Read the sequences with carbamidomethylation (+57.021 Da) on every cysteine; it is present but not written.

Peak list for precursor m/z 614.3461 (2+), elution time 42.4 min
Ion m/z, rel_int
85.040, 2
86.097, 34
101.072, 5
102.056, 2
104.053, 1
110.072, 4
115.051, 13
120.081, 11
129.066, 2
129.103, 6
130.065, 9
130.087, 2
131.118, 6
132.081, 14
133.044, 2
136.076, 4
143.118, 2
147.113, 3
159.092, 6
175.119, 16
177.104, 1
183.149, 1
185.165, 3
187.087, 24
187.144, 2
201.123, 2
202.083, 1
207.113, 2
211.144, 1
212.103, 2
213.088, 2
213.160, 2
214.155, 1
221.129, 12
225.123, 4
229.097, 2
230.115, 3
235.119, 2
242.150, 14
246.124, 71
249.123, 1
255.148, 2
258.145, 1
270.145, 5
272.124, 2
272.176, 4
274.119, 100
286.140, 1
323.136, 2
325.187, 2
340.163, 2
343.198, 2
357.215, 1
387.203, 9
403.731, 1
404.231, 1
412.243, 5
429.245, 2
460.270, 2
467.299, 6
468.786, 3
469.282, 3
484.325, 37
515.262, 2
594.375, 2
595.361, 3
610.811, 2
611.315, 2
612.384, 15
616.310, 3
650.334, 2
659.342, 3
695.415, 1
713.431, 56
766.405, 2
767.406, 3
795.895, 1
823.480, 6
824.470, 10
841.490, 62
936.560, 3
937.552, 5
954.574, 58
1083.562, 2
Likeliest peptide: SWLQTQPIVR
Match confidence: very strong
Also possible: none in contention
Mods: none
Calculated monoisotopic mass: 1226.6772 Da
Precursor mass error: +0.4 ppm
Explained intensity: 75%
Bonds covered: 6 of 9
Protein: Iron-regulated protein (GPY51_00955, A0A6L9JE22)
Species: Photorhabdus laumondii
Measured neutral mass: 1226.678 Da
Annotation:
175.12,y1+
484.33,y4+
612.38,y5+
713.43,y6+
841.49,y7+
954.57,y8+
274.12,b2+
387.20,b3+
515.26,b4+
616.31,b5+
467.30,y4-NH3+
595.36,y5-NH3+
695.42,y6-H2O+
823.48,y7-H2O+
824.47,y7-NH3+
412.24,y7-H2O++
936.56,y8-H2O+
937.55,y8-NH3+
468.79,y8-H2O++
469.28,y8-NH3++
246.12,a2+
183.15,internal-PI-CO
185.17,internal-IV-CO
211.14,internal-PI
212.10,internal-QT-H2O
213.16,internal-IV
214.16,internal-LQ-CO
230.12,internal-QT
242.15,internal-LQ
325.19,internal-LQT-H2O
343.20,internal-LQT
86.10,L/I immonium
101.07,Q immonium
159.09,W immonium

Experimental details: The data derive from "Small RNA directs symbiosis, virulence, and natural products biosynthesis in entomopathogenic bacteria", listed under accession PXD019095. Sample organism: Photorhabdus laumondii. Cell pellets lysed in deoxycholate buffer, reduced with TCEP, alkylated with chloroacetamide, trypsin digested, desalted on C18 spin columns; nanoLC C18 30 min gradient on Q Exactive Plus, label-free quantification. Proteins were subjected to digestion with trypsin.